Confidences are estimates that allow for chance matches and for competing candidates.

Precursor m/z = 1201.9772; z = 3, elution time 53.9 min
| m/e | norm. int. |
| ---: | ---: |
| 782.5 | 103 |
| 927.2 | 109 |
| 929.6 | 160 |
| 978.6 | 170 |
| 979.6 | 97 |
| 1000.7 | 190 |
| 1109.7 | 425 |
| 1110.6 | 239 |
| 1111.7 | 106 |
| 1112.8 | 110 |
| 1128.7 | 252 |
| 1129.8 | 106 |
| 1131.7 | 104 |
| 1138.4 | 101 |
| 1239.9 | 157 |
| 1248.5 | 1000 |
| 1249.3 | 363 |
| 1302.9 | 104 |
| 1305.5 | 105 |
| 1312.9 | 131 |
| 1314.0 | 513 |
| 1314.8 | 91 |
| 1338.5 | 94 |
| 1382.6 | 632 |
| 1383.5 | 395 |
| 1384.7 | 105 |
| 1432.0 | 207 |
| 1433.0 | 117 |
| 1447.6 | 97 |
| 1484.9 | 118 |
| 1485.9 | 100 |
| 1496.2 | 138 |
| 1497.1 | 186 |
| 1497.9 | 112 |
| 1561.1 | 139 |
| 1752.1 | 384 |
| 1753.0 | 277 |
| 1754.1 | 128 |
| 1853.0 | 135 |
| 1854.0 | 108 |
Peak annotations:
mz,ion
782.5,y(7)
929.6,y(8)
1000.7,y(9)
1128.7,y(10)
1312.9,y(12)
1484.9,y(14)
1752.1,y(17)
1248.5,y(24)(2+)
1314.0,y(25)(2+)
1382.6,y(26)(2+)
1432.0,y(27)(2+)
1496.2,y(28)(2+)
1561.1,y(29)(2+)
1131.7,y(32)(3+)
978.6,b(9)
1109.7,b(10)
1853.0,b(17)
927.2,b(17)(2+)
1302.9,b(25)(2+)
1338.5,b(26)(2+)
1447.6,b(28)(2+)
1497.1,b(29)(2+)
979.6,b(9) iso1
1129.8,y(10) iso1
1485.9,y(14) iso1
1854.0,b(17) iso1
Likeliest peptide: VIGTLEEVHMPQNGIN[-17.0265]HPGITALAQAFAVNPLLR (0.45) / VIGTLEEVHMPQN[-17.0265]GINHPGITALAQAFAVNPLLR (0.20)
Neutral mass: 3602.910 Da

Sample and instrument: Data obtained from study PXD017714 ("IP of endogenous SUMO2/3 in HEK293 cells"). Sample origin: Homo sapiens. The study identifies endogenously SUMO2/3-modified proteins in HEK293 cells with tetracycline-induced BirA*-glucocorticoid receptor expression. Cells were treated with dexamethasone or ethanol vehicle, combined with heat shock (43 °C) or normal temperature (37 °C), in two biological replicates, and a normal IgG immunoprecipitation served as control. NEM-treated cells lysed under denaturing conditions, SUMO2/3 immunoprecipitation with peptide elution, TCA precipitation, reduction/alkylation, trypsin digestion, C18 cleanup; label-free nanoLC-MS/MS (60 min C18 gradient) on LTQ Orbitrap Elite, data-dependent acquisition. Recorded for this sample: strain: HEK293 Flp-In T-REx; material: cells; genotype: tetracycline-inducible BirA*-glucocorticoid receptor (wild type GR); treatment: vehicle (ethanol); time: 2 h; temperature: 37 °C (no heat shock); extract: SUMO2/3 immunoprecipitation. Digestion of the proteins employed trypsin. Peptides were fragmented with CID and the spectra were recorded on LTQ Orbitrap Elite. Fragment m/z values are accurate only to about 0.5.